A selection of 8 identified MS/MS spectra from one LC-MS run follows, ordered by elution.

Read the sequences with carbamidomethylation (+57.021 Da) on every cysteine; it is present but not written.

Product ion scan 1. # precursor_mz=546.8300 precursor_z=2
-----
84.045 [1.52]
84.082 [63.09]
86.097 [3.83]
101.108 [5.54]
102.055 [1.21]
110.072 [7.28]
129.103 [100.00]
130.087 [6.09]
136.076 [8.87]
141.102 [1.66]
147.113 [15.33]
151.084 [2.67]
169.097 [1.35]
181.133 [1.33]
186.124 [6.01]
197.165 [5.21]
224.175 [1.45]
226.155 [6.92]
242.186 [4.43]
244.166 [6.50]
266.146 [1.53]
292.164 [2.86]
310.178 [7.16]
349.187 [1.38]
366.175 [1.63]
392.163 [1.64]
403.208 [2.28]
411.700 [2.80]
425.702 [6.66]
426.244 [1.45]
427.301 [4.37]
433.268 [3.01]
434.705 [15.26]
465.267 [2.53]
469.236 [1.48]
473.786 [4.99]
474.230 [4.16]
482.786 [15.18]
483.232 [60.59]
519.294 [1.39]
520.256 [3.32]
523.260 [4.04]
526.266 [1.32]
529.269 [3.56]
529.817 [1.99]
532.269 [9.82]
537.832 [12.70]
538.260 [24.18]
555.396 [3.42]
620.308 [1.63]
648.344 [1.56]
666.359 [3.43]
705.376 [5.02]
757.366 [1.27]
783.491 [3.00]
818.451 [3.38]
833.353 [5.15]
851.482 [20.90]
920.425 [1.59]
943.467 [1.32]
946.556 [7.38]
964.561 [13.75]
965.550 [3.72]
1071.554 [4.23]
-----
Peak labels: 129.103 = y(1)-H2O, 84.082 = K-NH3 immonium, 851.482 = y(7), 147.113 = y(1), 482.786 = y(8)++, 964.561 = y(8), 537.832 = prec-H2O++, 136.076 = Y immonium, 946.556 = b(8), 310.178 = y(2), 130.087 = y(1)-NH3, 101.108 = a(1), 473.786 = b(8)++, 242.186 = b(2), 427.301 = b(4), 86.097 = L/I immonium, 666.359 = y(5), 555.396 = b(5), 520.256 = y(4)-H2O, 783.491 = b(7), 292.164 = y(2)-H2O, 465.267 = b(8)-NH3++, 392.163 = int PMY, 224.175 = b(2)-H2O, 426.244 = y(7)++
Hits: {"KLGKKPMYK": "high, 90%"}
Monoisotopic mass: 1091.6525 Da | From protein: Double-stranded RNA-binding protein Staufen homolog 1 (STAU1, O95793)

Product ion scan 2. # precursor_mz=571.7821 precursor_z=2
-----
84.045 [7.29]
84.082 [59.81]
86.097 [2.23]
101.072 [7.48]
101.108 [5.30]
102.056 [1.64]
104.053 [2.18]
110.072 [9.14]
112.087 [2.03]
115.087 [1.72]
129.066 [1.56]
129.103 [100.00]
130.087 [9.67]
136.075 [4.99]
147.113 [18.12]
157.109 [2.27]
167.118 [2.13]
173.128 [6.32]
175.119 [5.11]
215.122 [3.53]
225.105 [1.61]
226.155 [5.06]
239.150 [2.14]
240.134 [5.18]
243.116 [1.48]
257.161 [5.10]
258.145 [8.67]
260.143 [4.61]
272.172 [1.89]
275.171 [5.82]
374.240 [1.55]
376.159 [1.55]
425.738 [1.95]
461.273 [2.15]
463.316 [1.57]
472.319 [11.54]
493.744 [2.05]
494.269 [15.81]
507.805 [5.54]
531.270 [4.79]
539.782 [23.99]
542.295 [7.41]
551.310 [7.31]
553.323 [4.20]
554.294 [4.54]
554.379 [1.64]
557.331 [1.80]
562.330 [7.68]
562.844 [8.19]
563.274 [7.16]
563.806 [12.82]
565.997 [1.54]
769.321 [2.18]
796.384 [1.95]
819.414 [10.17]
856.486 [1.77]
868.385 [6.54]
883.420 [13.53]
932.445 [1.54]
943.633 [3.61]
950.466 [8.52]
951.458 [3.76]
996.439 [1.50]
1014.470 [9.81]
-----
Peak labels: 129.103 = y(1)-H2O, 84.082 = K-NH3 immonium, 539.782 = prec-CH4SO++, 147.113 = y(1), 883.420 = y(8), 1014.470 = y(9), 130.087 = y(1)-NH3, 258.145 = y(2)-NH3, 950.466 = y(9)-CH4SO, 101.072 = Q immonium, 84.045 = Q-NH3 immonium, 563.274 = prec-NH3++, 868.385 = b(8), 275.171 = y(2), 101.108 = a(1), 257.161 = y(2)-H2O, 260.143 = b(2), 769.321 = b(7), 104.053 = M immonium, 461.273 = y(4), 796.384 = y(7), 374.240 = y(3), 376.159 = b(7)-H2O++, 932.445 = b(9)-CH4SO, 996.439 = b(9), 243.116 = b(2)-NH3
Hits: {"KMSSM[Oxidation]TSVQK": "very high, 99%"}
Monoisotopic mass: 1141.5471 Da | From protein: ATP-dependent DNA helicase DDX31 (DDX31, Q9H8H2)

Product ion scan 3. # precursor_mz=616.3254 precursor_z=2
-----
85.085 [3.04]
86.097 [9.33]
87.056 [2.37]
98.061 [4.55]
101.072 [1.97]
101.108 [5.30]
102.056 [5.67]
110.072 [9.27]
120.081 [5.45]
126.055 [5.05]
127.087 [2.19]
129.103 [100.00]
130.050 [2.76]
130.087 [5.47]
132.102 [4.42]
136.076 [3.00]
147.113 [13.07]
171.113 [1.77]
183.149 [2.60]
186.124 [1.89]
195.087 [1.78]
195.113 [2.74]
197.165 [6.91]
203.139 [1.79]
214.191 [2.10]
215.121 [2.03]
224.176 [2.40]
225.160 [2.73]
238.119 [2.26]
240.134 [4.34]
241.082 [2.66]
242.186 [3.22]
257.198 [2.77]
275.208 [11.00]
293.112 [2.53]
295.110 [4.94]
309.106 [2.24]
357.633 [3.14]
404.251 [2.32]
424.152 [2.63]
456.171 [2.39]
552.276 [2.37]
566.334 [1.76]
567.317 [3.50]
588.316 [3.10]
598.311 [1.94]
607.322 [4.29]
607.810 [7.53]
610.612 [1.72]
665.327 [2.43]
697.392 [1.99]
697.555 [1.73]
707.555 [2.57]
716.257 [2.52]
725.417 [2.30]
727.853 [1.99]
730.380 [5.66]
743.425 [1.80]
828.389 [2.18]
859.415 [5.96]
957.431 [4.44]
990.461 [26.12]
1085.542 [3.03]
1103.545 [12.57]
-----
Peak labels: 129.103 = y(1)-H2O, 990.461 = y(7), 147.113 = y(1), 1103.545 = y(8), 275.208 = y(2), 86.097 = L/I immonium, 607.810 = prec-NH3++, 859.415 = y(6), 102.056 = E immonium, 730.380 = y(5), 130.087 = y(1)-NH3, 101.108 = a(1), 957.431 = b(7), 607.322 = prec-H2O++, 567.317 = y(4), 242.186 = b(2), 1085.542 = b(8), 136.076 = Y immonium, 257.198 = y(2)-H2O, 225.160 = b(2)-NH3, 424.152 = int MEY, 665.327 = b(5), 224.176 = b(2)-H2O, 552.276 = y(8)++, 404.251 = y(3), 828.389 = b(6), 214.191 = a(2)
Hits: {"KIMEYYEKK": "very high, 99%"}
Monoisotopic mass: 1230.6318 Da

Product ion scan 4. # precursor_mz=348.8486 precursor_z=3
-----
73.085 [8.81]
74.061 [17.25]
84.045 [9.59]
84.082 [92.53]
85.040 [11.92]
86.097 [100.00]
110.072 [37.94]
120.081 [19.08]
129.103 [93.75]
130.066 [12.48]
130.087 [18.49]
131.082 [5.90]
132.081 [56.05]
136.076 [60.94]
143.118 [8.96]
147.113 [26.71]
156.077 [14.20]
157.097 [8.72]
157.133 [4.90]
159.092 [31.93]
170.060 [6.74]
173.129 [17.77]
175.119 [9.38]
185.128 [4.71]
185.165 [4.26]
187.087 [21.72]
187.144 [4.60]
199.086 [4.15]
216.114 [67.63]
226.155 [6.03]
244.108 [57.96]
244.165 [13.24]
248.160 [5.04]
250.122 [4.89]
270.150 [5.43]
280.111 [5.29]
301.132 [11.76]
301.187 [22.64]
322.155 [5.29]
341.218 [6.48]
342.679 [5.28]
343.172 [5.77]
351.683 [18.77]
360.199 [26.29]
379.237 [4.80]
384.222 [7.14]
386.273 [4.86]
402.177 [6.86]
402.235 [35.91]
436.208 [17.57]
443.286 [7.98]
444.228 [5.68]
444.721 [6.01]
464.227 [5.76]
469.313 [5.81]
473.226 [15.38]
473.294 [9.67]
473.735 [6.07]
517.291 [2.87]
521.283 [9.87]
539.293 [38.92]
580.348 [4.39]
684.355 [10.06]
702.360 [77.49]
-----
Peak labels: 129.103 = a(2), 84.082 = K-NH3 immonium, 702.360 = y(6), 216.114 = int GW-CO, 136.076 = Y immonium, 244.108 = int GW, 539.293 = y(5), 110.072 = H immonium, 402.235 = y(4), 159.092 = W immonium, 147.113 = y(1), 301.187 = y(3), 351.683 = y(6)++, 130.087 = y(1)-NH3, 436.208 = y(7)-NH3++, 74.061 = y(1)++, 473.226 = y(8)++, 244.165 = y(2), 301.132 = int YH, 521.283 = y(5)-H2O, 157.097 = b(2), 384.222 = y(4)-H2O, 402.177 = int YHT, 226.155 = y(2)-H2O, 444.721 = y(7)++, 343.172 = b(3), 464.227 = y(8)-H2O++, 270.150 = y(5)++, 322.155 = b(5)++, 342.679 = y(6)-H2O++
Hits: {"VGWYHTGPK": "very high, 99%"}
Monoisotopic mass: 1043.5189 Da | From protein: 26S proteasome non-ATPase regulatory subunit 7 (PSMD7, P51665)

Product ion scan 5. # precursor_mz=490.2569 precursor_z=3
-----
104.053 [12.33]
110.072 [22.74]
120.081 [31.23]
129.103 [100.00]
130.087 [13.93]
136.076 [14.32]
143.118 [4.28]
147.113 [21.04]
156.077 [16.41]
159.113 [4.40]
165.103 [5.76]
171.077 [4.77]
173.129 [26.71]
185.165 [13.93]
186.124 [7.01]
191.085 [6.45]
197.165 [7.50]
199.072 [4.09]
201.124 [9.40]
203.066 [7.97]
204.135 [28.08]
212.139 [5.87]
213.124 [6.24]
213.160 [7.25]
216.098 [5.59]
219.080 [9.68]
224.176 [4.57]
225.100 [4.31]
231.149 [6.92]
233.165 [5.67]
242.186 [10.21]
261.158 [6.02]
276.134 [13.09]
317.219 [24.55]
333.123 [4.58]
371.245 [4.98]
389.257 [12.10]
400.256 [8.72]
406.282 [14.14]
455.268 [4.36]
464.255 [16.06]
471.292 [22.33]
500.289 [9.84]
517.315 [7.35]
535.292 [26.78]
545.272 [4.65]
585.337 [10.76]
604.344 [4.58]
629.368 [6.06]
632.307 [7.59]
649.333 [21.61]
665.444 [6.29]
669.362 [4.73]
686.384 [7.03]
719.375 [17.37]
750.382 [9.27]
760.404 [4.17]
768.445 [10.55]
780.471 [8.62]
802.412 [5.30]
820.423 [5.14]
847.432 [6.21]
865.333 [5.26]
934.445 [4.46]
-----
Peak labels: 129.103 = y(1)-H2O, 120.081 = F immonium, 204.135 = y(2), 535.292 = y(5), 317.219 = y(3), 471.292 = y(5)-CH4SO, 649.333 = y(6), 147.113 = y(1), 719.375 = b(6), 464.255 = y(4), 130.087 = y(1)-NH3, 276.134 = int FQ, 104.053 = M immonium, 389.257 = b(3), 585.337 = y(6)-CH4SO, 242.186 = b(2), 500.289 = b(4)-NH3, 219.080 = int AM[Oxidation], 750.382 = y(7), 400.256 = y(4)-CH4SO, 203.066 = int SD, 632.307 = y(6)-NH3, 517.315 = b(4), 686.384 = y(7)-CH4SO, 186.124 = b(3)-H2O++, 191.085 = int AM[Oxidation]-CO, 261.158 = int LF, 233.165 = int LF-CO, 216.098 = int QS, 802.412 = b(7)-H2O, 820.423 = b(7), 371.245 = b(3)-H2O, 333.123 = int NAM[Oxidation], 604.344 = b(5), 224.176 = b(2)-H2O, 159.113 = y(3)++
Hits: {"KLFQSDTNAM[Oxidation]LGK": "very high, 99%"}
Monoisotopic mass: 1467.7392 Da | From protein: YEATS domain-containing protein 4 (YEATS4, O95619)

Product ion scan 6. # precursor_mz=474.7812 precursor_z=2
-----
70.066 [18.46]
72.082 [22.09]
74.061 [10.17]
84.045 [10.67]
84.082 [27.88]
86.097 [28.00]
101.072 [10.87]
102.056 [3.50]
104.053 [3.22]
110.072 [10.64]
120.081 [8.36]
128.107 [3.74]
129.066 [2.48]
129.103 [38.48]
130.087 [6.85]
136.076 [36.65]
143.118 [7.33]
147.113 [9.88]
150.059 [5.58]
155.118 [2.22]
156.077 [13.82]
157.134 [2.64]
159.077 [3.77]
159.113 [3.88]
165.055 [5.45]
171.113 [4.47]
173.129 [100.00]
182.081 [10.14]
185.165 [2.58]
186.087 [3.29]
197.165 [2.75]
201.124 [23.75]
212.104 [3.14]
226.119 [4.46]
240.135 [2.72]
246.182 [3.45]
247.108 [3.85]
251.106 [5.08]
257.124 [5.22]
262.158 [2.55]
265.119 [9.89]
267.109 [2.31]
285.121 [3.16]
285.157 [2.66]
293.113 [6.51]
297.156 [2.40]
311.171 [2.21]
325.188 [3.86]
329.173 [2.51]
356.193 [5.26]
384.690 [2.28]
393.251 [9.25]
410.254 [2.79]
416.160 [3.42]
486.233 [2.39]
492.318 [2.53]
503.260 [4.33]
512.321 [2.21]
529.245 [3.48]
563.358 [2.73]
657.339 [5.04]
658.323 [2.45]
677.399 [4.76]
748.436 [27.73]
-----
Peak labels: 173.129 = a(2), 129.103 = y(1)-H2O, 84.082 = K-NH3 immonium, 748.436 = y(7), 201.124 = b(2), 72.082 = V immonium, 74.061 = a(1), 147.113 = y(1), 393.251 = y(3), 120.081 = F immonium, 130.087 = y(1)-NH3, 356.193 = int VANA, 257.124 = int ANA, 677.399 = y(6), 246.182 = y(2), 563.358 = y(5), 285.157 = int VAN, 492.318 = y(4)
Hits: {"TVANAVFVK": "very high, 99%"}
Monoisotopic mass: 947.5440 Da | From protein: Glia-derived nexin (SERPINE2, P07093)

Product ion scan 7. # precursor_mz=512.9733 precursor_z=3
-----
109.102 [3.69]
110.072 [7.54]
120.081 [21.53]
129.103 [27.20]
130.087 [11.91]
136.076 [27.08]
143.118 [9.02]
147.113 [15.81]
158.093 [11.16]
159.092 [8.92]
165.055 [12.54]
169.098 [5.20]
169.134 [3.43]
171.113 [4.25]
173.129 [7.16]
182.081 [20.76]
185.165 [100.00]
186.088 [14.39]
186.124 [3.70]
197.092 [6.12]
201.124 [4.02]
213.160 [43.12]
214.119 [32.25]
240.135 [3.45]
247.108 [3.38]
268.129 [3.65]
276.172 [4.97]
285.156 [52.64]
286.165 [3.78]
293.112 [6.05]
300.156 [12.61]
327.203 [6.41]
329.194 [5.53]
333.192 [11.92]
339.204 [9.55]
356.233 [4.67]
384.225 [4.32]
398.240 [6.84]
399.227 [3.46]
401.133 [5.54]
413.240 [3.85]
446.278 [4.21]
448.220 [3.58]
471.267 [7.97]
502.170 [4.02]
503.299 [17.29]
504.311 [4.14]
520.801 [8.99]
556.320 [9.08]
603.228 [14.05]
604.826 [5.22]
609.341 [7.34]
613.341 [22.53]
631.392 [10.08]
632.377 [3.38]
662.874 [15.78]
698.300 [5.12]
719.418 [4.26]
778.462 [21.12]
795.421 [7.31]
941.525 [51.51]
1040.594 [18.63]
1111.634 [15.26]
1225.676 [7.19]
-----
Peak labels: 185.165 = a(2), 285.156 = int VNA, 941.525 = y(7), 213.160 = b(2), 214.119 = int VN, 129.103 = y(1)-H2O, 136.076 = Y immonium, 613.341 = y(10)++, 120.081 = F immonium, 778.462 = y(6), 1040.594 = y(8), 503.299 = y(4), 147.113 = y(1), 662.874 = y(11)++, 1111.634 = y(9), 186.088 = int NA, 333.192 = y(2), 130.087 = y(1)-NH3, 158.093 = int NA-CO, 631.392 = y(5), 556.320 = y(9)++, 143.118 = int AV-CO, 520.801 = y(8)++, 159.092 = W immonium, 471.267 = y(7)++, 1225.676 = y(10), 398.240 = int LVNA, 327.203 = int LVN, 604.826 = y(10)-NH3++, 276.172 = int FK, 384.225 = int VNAV, 719.418 = y(12)++, 171.113 = int AV, 446.278 = y(3), 186.124 = int KG, 448.220 = int NAVY
Hits: {"VLVNAVYFKGLWK": "very high, 99%"}
Monoisotopic mass: 1535.8864 Da | From protein: Glia-derived nexin (SERPINE2, P07093)

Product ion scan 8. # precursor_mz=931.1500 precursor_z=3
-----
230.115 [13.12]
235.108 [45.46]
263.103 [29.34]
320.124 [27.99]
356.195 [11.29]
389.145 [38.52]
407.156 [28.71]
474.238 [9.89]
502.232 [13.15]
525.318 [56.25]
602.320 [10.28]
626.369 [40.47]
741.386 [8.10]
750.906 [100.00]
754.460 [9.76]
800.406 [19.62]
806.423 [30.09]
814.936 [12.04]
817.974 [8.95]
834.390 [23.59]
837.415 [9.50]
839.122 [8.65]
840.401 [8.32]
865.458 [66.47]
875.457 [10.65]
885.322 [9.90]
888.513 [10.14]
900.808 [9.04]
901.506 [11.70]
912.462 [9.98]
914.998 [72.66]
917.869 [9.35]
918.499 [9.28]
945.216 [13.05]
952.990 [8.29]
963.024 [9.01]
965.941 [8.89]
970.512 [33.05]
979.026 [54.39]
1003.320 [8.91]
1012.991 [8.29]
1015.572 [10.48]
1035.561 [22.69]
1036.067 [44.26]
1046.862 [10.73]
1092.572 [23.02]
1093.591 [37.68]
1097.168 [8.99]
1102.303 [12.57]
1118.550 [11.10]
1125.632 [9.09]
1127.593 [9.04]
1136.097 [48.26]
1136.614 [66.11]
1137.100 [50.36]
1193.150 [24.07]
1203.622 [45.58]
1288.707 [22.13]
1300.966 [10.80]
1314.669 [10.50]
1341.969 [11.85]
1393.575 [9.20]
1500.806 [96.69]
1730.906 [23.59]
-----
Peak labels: 750.906 = y(14)++, 1500.806 = y(14), 914.998 = y(17)++, 865.458 = y(16)++, 525.318 = y(5), 979.026 = y(18)++, 1136.097 = y(21)++, 1203.622 = y(11), 235.108 = a(2), 1036.067 = y(19)++ M+1, 626.369 = y(6), 389.145 = b(4)-H2O, 970.512 = y(18)-NH3++, 806.423 = y(15)-NH3++, 263.103 = b(2), 407.156 = b(4), 320.124 = b(3), 834.390 = b(8), 1092.572 = y(20)++, 1035.561 = y(19)++, 502.232 = b(5)-H2O, 230.115 = int TQ, 814.936 = y(15)++, 356.195 = int NLQ, 1015.572 = y(9), 602.320 = y(11)++, 754.460 = y(7), 1127.593 = y(21)-NH3++
Hits: {"DFGSLSNLQVTQPTVGMNFKTPRGPV at M+1": "high, 90%"}
Monoisotopic mass: 2789.4170 Da | From protein: Small ribosomal subunit protein eS17 (RPS17, P08708)

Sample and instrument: Sample source (organism): Homo sapiens. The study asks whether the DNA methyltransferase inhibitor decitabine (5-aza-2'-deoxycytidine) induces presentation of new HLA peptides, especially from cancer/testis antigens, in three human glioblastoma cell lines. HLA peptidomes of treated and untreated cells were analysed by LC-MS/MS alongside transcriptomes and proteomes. Experimental condition: material: glioblastoma cell line cells. The fragmentation method was HCD.